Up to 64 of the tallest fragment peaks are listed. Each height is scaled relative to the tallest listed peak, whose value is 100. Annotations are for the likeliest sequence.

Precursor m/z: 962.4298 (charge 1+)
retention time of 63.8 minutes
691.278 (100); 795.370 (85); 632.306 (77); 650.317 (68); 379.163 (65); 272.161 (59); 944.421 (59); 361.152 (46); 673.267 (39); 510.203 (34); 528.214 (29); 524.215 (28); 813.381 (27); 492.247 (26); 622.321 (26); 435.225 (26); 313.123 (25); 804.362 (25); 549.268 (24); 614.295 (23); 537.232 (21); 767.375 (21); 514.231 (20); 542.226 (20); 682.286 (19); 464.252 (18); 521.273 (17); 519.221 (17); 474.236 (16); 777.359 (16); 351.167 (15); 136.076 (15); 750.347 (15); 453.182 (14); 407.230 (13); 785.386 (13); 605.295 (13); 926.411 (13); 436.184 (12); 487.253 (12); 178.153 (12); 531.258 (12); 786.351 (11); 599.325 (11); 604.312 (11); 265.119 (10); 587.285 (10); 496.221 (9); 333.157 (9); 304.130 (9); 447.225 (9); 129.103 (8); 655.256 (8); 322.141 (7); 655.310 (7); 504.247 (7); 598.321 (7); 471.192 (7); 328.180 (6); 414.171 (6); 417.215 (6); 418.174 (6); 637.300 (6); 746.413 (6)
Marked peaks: 313.123 is y2 +YM, 414.171 is y3 +T, 471.192 is y4 +G, 528.214 is y5 +G, 691.278 is y6 +Y, 804.362 is y7 +I, 272.161 is b3 +SAI, 435.225 is b4 +Y, 492.247 is b5 +G, 549.268 is b6 +G, 650.317 is b7 +T, 813.381 is b8 +Y, 453.182 is y4-H2O, 510.203 is y5-H2O, 673.267 is y6-H2O, 786.351 is y7-H2O, 417.215 is b4-H2O, 474.236 is b5-H2O, 531.258 is b6-H2O, 632.306 is b7-H2O, 795.370 is b8-H2O, 407.230 is a4, 464.252 is a5, 521.273 is a6, 622.321 is a7, 785.386 is a8, 944.421 is p-H2O, 265.119 is TY internal, 304.130 is GTY-H2O internal, 322.141 is GTY internal, 379.163 is YGGT internal, 136.076 is imm. Y
Best match: SAIYGGTYM
Match confidence: 99%
Lower-ranked matches: none found
PTMs: none
Formula: C43H63N9O14S
Monoisotopic mass: 961.4215 Da
Error: +1.0 ppm
Residues the ladder does not order: S1-A2

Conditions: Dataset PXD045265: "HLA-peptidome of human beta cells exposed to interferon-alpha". The sample comes from Homo sapiens. A protease was not used on the sample before the peptides were measured. Mass spectrometer: Q Exactive HF.